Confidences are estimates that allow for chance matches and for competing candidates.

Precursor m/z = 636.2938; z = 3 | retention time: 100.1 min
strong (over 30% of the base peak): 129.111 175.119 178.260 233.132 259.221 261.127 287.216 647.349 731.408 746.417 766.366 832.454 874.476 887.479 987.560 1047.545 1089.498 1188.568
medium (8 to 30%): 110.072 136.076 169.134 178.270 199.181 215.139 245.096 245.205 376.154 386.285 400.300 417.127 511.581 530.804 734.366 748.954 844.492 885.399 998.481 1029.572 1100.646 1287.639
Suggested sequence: M[Oxidation]LDPM[Oxidation]VVGEEHYEVAR
Match confidence: 0.90
Modifications: oxidation on M1 and oxidation on M5 | Calculated monoisotopic mass: 1905.8601 Da | Precursor error: -0.3 ppm | Matched intensity: 25% | Cleavages seen: 6 of 15 | Protein: ATP synthase subunit beta (atpD, Q2K3H0) | Species: Rhizobium etli | Observed mass: 1905.860 Da
Ion assignments:
110.072 imm H
136.076 imm Y
175.119 y1
233.132 a2
261.127 b2
376.154 b3
734.366 y13-CH4SO(2+)
766.366 y13(2+)
1089.498 y9
1188.568 y10
1287.639 y11

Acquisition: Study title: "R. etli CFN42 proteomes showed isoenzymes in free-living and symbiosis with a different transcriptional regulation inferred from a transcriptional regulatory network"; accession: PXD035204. Sample origin: Rhizobium etli CFN 42. Experimental condition: strain: CFN42; material: free-living cells; setting: free-living culture; time: 6 h growth; medium: minimal medium with ammonium chloride and succinate. Enzymatic digestion was performed using trypsin. These are HCD spectra acquired on LTQ.